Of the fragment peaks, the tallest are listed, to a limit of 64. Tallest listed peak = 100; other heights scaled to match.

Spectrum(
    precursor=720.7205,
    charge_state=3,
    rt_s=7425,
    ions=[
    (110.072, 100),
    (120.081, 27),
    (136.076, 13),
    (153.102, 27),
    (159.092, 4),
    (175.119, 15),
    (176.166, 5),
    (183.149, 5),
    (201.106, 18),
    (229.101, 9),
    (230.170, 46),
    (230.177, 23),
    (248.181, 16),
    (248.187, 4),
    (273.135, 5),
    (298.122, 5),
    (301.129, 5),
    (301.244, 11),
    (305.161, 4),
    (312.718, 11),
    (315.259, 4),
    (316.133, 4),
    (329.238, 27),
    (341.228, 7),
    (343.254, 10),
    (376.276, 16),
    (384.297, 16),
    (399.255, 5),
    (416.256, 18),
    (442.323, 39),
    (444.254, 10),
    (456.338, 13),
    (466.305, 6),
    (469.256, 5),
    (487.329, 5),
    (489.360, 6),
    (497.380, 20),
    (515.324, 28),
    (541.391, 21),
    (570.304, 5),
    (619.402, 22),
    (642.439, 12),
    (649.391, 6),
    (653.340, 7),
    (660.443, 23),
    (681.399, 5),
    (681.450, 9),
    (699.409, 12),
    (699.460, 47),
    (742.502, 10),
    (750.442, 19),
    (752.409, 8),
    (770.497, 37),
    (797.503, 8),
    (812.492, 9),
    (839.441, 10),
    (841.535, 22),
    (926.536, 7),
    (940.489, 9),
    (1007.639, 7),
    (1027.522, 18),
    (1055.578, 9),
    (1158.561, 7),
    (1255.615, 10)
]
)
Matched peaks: 175.119 is y1 +R; 469.256 is y3 +FF; 570.304 is y4 +T; 329.238 is b1 +[TMT6plex]-V; 442.323 is b2 +I; 541.391 is b3 +V; 642.439 is b4 +T; 699.460 is b5 +G; 770.497 is b6 +A; 841.535 is b7 +A; 305.161 is y2-NH3; 1158.561 is y10-CH4SO; 1255.615 is y11-CH4SO; 681.450 is b5-H2O; 301.244 is a1; 742.502 is a6; 316.133 is int APM[Oxidation]; 120.081 is imm(F); 230.170 is tag ion
Best candidate: [TMT6plex]-VIVTGAAPM[Oxidation]STSVMTFFR
ID confidence: 55%
Other possibilities: [TMT6plex]-VIVTGAAPMSTSVM[Oxidation]TFFR - 45%
Source protein: Long-chain-fatty-acid--CoA ligase 5 (ACSL5, Q9ULC5); Protein positions: 415-432; Organism: Homo sapiens

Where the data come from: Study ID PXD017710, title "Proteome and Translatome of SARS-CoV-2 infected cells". The biological material was derived from Homo sapiens. Sample details: run type: fraction series; material: cells; fraction: 8. Enzymatic digestion was performed using trypsin. Instrument used: Q Exactive HF. Fragmentation used: HCD.